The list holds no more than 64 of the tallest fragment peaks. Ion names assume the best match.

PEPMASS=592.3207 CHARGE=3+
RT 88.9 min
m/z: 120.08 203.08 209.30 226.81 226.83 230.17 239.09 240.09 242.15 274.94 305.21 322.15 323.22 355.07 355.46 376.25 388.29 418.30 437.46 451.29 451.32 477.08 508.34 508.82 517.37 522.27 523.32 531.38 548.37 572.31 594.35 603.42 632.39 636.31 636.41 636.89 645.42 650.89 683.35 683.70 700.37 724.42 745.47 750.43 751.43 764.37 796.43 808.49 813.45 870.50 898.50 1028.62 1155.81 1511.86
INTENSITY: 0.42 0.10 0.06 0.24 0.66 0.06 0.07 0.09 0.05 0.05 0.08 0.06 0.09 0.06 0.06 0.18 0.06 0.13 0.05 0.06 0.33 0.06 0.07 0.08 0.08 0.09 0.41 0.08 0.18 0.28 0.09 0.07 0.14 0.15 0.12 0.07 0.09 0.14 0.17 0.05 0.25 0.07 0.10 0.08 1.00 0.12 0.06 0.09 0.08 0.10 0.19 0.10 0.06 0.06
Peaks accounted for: 322.15 (y2) | 522.27 (y4) | 636.31 (y5) | 764.37 (y6) | 376.25 (b1) | 523.32 (b2) | 636.41 (b3) | 751.43 (b4) | 898.50 (b5) | 572.31 (y5-CH4SO) | 700.37 (y6-CH4SO) | 813.45 (y7-CH4SO) | 870.50 (a5) | 120.08 (immonium F) | 305.21 (whole tag)
Proposed peptide: [+304.2071]-AFIDFLQNTVM[+15.9949]R
Confidence: 0.99
Precursor mass error: -0.3 ppm
Bonds covered: 9 of 11
Order not shown by the fragments: T9-V10, M11-R12

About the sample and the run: Proteins were proteolysed with trypsin. Analysis was carried out on Orbitrap Fusion Lumos.